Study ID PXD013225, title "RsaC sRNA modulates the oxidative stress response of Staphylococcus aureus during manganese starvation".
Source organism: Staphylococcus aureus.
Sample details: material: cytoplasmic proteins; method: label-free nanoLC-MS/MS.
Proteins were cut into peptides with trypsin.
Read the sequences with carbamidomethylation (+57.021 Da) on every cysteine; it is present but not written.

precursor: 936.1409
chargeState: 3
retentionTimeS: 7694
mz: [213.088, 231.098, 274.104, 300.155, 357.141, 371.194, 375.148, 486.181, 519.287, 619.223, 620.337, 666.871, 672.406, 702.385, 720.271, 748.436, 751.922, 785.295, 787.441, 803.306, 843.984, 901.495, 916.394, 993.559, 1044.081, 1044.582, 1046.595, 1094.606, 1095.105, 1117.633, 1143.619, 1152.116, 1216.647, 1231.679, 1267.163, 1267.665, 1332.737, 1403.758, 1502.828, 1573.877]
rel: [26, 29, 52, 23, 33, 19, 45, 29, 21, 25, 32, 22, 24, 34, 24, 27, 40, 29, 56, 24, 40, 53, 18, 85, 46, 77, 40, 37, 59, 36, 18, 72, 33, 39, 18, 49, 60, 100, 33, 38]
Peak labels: y5 (519.287), y6 +T (620.337), y7 +K (748.436), y10 +GQI (1046.595), y11 +A (1117.633), y12 +N (1231.679), y13 +T (1332.737), y13++ (666.871), y14 +A (1403.758), y14++ (702.385), y15 +V (1502.828), y15++ (751.922), y16 +A (1573.877), y16++ (787.441), y17++ +I (843.984), y18++ +D (901.495), y20++ +IA (993.559), y21++ +T (1044.081), y22++ +T (1094.606), y23++ +D (1152.116), y24++ +E (1216.647), y25++ +T (1267.163), b3 +SGE (274.104), b4 +T (375.148), b6 +ED (619.223), b7 +T (720.271), y23-NH3++ (1143.619), b4-H2O (357.141), b5-H2O (486.181), b8-H2O (803.306), b9-H2O (916.394), ET-H2O internal (213.088), ET internal (231.098), IAD internal (300.155), ADIA internal (371.194), y21++ 13C (1044.582), y22++ 13C (1095.105), y25++ 13C (1267.665)
Best candidate: SGETEDTTIADIAVATNAGQIKTGSLSR
Confidence: 99%
Elemental formula: C115H196N34O47 | Calculated mass: 2805.3992 Da | Precursor mass error: +0.6 ppm | From protein: Enolase (eno, O69174) | Precursor neutral mass: 2805.401 Da | Residues whose order the peaks leave open: S1-E3, I9-A10, G19-I21, G24-R28